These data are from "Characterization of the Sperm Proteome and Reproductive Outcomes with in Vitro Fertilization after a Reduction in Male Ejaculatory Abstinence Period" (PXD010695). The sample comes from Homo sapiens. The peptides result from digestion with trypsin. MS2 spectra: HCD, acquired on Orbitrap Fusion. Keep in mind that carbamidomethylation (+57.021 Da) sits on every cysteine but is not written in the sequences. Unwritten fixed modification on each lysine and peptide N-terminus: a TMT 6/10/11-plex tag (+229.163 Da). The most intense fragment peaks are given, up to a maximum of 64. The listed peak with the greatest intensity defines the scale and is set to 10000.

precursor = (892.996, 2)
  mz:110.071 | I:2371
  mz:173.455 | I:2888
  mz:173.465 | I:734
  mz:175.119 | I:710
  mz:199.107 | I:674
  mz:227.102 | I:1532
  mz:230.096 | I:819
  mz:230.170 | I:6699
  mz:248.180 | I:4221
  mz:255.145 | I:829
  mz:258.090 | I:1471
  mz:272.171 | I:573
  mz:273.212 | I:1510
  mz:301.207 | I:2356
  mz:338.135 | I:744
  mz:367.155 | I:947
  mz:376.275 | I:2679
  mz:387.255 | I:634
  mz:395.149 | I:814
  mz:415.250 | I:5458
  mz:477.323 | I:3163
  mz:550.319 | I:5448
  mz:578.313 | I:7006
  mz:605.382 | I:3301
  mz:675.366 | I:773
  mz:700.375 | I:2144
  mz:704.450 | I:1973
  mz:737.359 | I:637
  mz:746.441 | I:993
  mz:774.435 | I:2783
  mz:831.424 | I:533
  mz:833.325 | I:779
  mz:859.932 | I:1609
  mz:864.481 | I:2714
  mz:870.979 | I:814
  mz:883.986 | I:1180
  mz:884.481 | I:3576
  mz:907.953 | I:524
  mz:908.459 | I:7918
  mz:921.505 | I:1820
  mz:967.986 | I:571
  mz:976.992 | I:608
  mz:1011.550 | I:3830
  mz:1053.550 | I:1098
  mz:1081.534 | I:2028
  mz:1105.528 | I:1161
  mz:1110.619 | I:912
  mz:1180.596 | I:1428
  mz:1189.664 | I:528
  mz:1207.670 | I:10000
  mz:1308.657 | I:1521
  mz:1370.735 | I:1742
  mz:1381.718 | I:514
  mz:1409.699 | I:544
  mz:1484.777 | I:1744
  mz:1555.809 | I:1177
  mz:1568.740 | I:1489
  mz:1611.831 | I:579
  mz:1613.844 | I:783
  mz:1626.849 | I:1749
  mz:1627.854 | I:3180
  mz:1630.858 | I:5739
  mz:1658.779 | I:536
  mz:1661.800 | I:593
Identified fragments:
* 230.170 = tag ion
* 273.212 = a1+
* 301.207 = b1+
* 376.275 = y1+
* 387.255 = a2+
* 415.250 = b2+
* 477.323 = y2+
* 550.319 = a3+
* 578.313 = b3+
* 605.382 = y3+
* 675.366 = b4+
* 704.450 = y4+
* 746.441 = a5+
* 774.435 = b5+
* 864.481 = y5+
* 883.986 = precursor-H2O++
* 884.481 = precursor-NH3++
* 921.505 = b6+
* 1011.550 = y6+
* 1081.534 = b7+
* 1110.619 = y7+
* 1180.596 = b8+
* 1189.664 = y8-H2O+
* 1207.670 = y8+
* 1308.657 = b9+
* 1370.735 = y9+
* 1381.718 = a10+
* 1409.699 = b10+
* 1484.777 = y10+
Candidates, best first: {"ANYPVFCVQTK": "99%"}
Chemical formula: C76[13C]8H131N17[15N]2O21S
Calculated mass: 1783.9697 Da
Share of listed intensity explained: 60%
Bond coverage: 10 of 10
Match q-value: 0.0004
Protein match: Beta-defensin 126 (DEFB126, Q9BYW3)
Protein positions: 66-76
Organism: Homo sapiens
Neutral mass: 1783.977 Da